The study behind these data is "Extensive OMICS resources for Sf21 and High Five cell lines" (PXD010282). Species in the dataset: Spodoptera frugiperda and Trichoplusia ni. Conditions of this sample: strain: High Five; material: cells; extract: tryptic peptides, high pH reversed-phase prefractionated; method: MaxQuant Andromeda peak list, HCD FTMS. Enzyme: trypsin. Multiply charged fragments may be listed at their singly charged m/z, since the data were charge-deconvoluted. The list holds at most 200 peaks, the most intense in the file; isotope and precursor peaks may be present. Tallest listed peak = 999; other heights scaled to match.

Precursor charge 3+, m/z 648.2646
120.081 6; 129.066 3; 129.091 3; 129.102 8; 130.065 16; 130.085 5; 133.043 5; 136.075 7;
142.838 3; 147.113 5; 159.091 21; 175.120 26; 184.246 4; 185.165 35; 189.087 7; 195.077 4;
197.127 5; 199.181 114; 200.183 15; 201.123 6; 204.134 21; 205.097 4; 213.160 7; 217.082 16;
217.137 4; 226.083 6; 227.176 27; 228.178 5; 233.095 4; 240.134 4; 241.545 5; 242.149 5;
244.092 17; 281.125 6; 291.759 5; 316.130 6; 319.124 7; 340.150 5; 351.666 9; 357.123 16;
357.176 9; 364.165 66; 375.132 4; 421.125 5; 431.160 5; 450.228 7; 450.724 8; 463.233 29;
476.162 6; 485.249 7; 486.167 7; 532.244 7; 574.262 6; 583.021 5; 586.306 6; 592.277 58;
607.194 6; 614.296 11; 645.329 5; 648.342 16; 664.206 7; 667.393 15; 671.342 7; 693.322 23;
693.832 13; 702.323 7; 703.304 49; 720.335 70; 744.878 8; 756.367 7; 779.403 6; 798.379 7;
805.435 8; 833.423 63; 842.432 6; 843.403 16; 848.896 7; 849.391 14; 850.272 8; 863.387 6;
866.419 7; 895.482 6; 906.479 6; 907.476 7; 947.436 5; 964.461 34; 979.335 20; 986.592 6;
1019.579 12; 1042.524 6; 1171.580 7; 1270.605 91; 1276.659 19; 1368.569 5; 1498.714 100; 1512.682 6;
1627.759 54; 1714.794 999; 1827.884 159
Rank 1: ENMEC(+57.02)WEMLQEVC(+57.02)GK
Conf.: 0.99
Modified residues: carbamidomethylation on C5 and carbamidomethylation on C13; Formula: C79H123N21O28S4; Theoretical neutral mass: 1941.7729 Da; Bonds covered: 11 of 14; Source protein: Myb-binding protein 1A-like protein (LOC113502868, A0A7E5WJ99); Location: 544-558; Precursor neutral mass: 1941.772 Da; Stretches of unproven order: E1-N2, E4-C5, W6-E7
Peak labels: 129.10 y1-H2O, 130.09 y1-NH3, 133.04 C(cam) immonium, 147.11 y1, 159.09 W immonium, 204.13 y2, 226.08 b2-H2O, 244.09 b2, 351.67 y6-H2O^2, 357.12 b3-H2O, 357.18 int. QEV, 364.17 y3, 375.13 b3, 421.13 int. MEC(+57.02), 463.23 y4, 476.16 int. EC(+57.02)W, 486.17 b4-H2O, 574.26 y5-H2O, 592.28 y5, 664.21 b5, 702.32 y6-H2O, 703.30 y6-NH3, 720.34 y6, 833.42 y7, 947.44 y8-NH3, 964.46 y8, 979.34 b7